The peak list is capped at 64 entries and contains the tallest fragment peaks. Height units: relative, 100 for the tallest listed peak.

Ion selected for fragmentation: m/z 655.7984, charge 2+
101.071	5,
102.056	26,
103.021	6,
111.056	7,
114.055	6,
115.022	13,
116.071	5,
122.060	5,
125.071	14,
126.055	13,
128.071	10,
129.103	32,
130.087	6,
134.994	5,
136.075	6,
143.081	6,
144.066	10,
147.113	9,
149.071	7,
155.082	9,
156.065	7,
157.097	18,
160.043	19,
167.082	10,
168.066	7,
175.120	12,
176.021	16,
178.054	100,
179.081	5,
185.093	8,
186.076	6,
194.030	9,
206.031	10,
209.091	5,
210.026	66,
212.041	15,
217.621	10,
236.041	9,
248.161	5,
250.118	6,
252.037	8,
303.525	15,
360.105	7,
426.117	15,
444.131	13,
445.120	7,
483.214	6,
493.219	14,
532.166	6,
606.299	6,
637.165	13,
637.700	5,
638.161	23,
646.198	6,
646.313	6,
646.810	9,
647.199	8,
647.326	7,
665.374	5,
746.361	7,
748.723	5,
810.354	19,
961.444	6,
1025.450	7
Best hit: GVESQGM(ox)IC(cam)SAR
Probability: 0.90
Also possible: none
Chemical formula: C50H87N17O20S2
Calculated mass: 1309.5755 Da
Intensity explained: 20%
Ion assignments:
101.071 → imm. Q
102.056 → imm. E
129.103 → a2
157.097 → b2
175.120 → y1
483.214 → b5-H2O
493.219 → y4
606.299 → y5
746.361 → y7-CH4SO
810.354 → y7
1025.450 → y9

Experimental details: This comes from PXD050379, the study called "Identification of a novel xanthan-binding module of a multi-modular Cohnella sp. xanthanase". The sample material stems from Cohnella sp. Sample conditions: strain: 56 VKM B-36720; genome: JAZDQE000000000; material: culture supernatant (secretome); extract: in-gel tryptic digest. Digestion of the proteins employed trypsin. How were the spectra acquired? On Q Exactive HF, using HCD.